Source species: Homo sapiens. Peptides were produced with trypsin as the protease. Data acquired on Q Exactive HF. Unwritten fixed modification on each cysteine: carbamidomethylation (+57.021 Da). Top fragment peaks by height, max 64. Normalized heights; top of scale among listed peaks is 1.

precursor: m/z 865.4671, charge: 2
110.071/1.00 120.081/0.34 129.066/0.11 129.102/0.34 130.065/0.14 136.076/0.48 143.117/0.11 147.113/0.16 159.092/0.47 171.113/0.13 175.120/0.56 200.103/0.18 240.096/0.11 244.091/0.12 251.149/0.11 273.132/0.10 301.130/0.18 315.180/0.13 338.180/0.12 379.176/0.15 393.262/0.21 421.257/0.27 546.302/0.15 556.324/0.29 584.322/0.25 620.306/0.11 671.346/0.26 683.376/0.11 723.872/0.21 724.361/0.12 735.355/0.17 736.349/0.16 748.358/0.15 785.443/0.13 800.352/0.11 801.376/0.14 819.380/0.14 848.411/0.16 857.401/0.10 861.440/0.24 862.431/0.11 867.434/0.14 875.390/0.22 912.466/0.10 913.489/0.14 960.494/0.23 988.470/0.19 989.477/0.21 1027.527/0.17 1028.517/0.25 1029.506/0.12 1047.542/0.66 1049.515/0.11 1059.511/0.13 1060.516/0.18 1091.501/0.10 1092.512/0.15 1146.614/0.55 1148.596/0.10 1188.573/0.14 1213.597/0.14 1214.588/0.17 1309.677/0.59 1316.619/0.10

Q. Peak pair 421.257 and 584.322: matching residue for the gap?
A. Observed 163.065, residue mass 163.063, matched to tyrosine (Y).

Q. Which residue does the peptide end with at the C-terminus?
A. Arginine, symbol R.

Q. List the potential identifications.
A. GLLHYVSVISDNSGLR
Estimated confidence: 99%

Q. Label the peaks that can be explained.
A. 110.071 [immonium H], 136.076 [immonium Y], 143.117 [a2], 171.113 [b2], 175.120 [y1], 251.149 [internal LH], 301.130 [internal HY], 393.262 [a4], 421.257 [b4], 546.302 [y5], 556.324 [a5], 584.322 [b5], 723.872 [y13++], 748.358 [y7], 861.440 [y8], 1047.542 [y10], 1146.614 [y11], 1309.677 [y12]

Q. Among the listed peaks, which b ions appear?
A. b2, b4 and b5.